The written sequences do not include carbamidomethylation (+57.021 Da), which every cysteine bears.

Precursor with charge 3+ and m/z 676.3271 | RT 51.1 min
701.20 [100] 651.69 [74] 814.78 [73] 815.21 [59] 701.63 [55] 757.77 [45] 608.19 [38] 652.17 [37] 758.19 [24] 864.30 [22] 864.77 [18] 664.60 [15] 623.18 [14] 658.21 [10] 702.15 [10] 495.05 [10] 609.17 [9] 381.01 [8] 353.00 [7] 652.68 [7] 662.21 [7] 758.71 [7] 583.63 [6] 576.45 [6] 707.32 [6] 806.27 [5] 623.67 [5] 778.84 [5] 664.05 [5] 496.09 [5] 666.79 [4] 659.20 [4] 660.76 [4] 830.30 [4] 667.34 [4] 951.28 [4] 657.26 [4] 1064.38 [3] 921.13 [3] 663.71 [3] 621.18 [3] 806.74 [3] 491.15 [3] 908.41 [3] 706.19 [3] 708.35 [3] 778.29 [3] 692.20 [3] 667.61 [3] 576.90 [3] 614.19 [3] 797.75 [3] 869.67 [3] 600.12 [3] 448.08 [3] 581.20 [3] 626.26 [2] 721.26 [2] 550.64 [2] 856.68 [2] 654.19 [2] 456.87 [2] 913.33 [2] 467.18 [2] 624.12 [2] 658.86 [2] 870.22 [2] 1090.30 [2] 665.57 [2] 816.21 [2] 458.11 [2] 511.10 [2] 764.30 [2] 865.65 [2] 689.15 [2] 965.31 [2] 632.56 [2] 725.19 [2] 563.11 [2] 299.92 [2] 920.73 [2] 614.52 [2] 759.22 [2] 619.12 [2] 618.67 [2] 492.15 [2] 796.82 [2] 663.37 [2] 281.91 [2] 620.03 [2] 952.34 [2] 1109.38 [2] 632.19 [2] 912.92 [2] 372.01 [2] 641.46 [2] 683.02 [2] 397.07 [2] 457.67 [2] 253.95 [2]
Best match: EGLVNIVGGCCGSTPEHIK [very likely, 90%]
Monoisotopic mass: 2025.9612 Da | Intensity explained: 40% | Cleavages seen: 6 of 18 | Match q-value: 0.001 | Neutral mass: 2025.959 Da | Residues the ladder does not order: E1-G2, G8-K19
Ion assignments: 701.20 y13^2+, 651.69 y12^2+, 814.78 y15^2+, 757.77 y14^2+, 864.30 y16^2+, 623.18 y5 or y11^2+, 381.01 b4-H2O, 921.13 y17^2+, 626.26 b6

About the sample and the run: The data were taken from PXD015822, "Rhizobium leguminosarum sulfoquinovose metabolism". Organism(s): Rhizobium cf. leguminosarum. The sample: material: whole cell lysate; treatment: sulfoquinovose. Enzymatic digestion was performed using trypsin. Peptides were fragmented with CID and the spectra were recorded on LTQ Orbitrap Elite. Expect fragment mass errors of up to 0.5 m/z.